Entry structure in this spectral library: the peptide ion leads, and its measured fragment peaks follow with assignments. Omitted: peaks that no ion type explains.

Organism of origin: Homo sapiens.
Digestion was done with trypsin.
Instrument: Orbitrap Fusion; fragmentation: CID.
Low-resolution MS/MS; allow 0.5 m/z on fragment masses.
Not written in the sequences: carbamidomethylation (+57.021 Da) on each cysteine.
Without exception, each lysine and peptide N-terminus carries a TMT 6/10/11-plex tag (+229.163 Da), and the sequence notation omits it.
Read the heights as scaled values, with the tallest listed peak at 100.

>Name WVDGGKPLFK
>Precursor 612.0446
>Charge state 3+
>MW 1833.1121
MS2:
{376.34, 5} [y1]
{388.29, 5} [a1]
{416.22, 10} [b1]
{417.27, 2} [b1 13C]
{515.33, 8} [b2]
{523.54, 15} [y2]
{551.29, 27} [b6^2+]
{603.00, 100} [y7^2+]
{630.35, 49} [b3]
{631.42, 9} [b3 13C]
{636.50, 3} [y3]
{660.30, 13} [y8^2+]
{710.17, 21} [y9^2+]
{733.55, 28} [y4]
{734.45, 7} [y4 13C]
//
Assignment confidence: near certain, 99%